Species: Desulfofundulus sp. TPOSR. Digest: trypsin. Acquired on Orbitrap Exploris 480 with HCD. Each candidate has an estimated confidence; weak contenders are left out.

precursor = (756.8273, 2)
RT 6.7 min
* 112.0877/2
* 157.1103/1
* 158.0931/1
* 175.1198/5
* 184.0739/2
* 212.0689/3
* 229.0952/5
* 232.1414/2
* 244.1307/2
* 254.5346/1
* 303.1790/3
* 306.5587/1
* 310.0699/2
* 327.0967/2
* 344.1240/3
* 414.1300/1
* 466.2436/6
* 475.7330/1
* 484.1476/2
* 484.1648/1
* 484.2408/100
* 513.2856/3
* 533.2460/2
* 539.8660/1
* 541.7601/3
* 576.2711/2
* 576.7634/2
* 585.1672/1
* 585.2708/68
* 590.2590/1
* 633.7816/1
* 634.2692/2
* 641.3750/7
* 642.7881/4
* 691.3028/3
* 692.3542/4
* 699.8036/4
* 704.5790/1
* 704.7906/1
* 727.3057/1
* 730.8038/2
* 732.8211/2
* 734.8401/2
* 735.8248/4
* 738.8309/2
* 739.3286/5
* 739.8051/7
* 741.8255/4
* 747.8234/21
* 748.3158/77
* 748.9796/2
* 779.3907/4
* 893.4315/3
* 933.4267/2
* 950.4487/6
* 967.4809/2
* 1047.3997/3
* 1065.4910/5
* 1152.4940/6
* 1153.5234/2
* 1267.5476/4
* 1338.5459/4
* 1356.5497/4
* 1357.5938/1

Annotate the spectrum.
175.1198 (y1 +R); 232.1414 (y2 +G); 303.1790 (y3 +A); 466.2436 (y4 +Y); 967.4809 (y9); 484.2408 (y9 2+); 541.7601 (y10 2+ +D); 585.2708 (y11 2+ +S); 642.7881 (y12 2+ +D); 699.8036 (y13 2+ +N); 229.0952 (b2 +NN); 344.1240 (b3 +D); 1047.3997 (b10); 1338.5459 (b13 +YAG); 157.1103 (y1-H2O); 158.0931 (y1-NH3); 692.3542 (y6-NH3); 779.3907 (y7-NH3); 893.4315 (y8-NH3); 950.4487 (y9-NH3); 475.7330 (y9-NH3 2+); 1065.4910 (y10-NH3); 533.2460 (y10-NH3 2+); 1152.4940 (y11-NH3); 576.2711 (y11-H2O 2+); 576.7634 (y11-NH3 2+); 1267.5476 (y12-NH3); 633.7816 (y12-H2O 2+); 634.2692 (y12-NH3 2+); 691.3028 (y13-NH3 2+); 212.0689 (b2-NH3); 327.0967 (b3-NH3); 414.1300 (b4-NH3); 747.8234 (prec-H2O 2+); 748.3158 (prec-NH3 2+); 112.0877 (imm R-NH3)

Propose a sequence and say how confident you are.
NNDSDGNSSRYAGR
Reliability: confident
Could also be: none